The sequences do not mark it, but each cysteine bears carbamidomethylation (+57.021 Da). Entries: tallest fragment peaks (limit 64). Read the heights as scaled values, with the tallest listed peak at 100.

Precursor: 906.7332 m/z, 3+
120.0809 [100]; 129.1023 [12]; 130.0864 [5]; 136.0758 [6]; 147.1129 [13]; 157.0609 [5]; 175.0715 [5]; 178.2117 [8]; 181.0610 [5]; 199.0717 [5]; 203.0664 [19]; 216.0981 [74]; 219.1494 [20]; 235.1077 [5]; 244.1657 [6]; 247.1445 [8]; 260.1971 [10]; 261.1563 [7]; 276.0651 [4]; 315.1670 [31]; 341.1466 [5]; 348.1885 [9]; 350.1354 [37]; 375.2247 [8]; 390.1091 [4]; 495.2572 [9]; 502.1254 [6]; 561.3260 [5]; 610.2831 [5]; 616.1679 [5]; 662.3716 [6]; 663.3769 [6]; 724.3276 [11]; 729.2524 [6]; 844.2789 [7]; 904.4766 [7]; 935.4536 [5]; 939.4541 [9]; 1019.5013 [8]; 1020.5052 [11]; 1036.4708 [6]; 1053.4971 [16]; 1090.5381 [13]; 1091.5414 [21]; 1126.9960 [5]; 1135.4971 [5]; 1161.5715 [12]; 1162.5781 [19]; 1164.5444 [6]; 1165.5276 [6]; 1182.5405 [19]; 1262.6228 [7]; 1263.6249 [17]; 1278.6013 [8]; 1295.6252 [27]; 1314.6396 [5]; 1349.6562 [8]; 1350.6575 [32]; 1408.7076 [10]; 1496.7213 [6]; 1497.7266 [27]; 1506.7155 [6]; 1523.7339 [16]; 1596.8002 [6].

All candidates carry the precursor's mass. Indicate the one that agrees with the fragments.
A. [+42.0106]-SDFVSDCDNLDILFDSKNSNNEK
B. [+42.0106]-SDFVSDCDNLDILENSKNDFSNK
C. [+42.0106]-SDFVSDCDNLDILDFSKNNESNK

B; [+42.0106]-SDFVSDCDNLDILENSKNDFSNK.

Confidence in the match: secure, 99%
Fragment assignments: immonium F (120.08) | y1-H2O (129.10) | y1-NH3 (130.09) | y1 (147.11) | y2 (261.16) | y3 (348.19) | internal DFS (350.14) | internal CDN (390.11) | y4 (495.26) | y5 (610.28) | y6 (724.33) | y8 (939.45) | y9-NH3 (1036.47) | y9 (1053.50) | y10 (1182.54) | y11-NH3 (1278.60) | y11 (1295.63) | y12 (1408.71) | y13-NH3 (1506.72) | y13 (1523.73)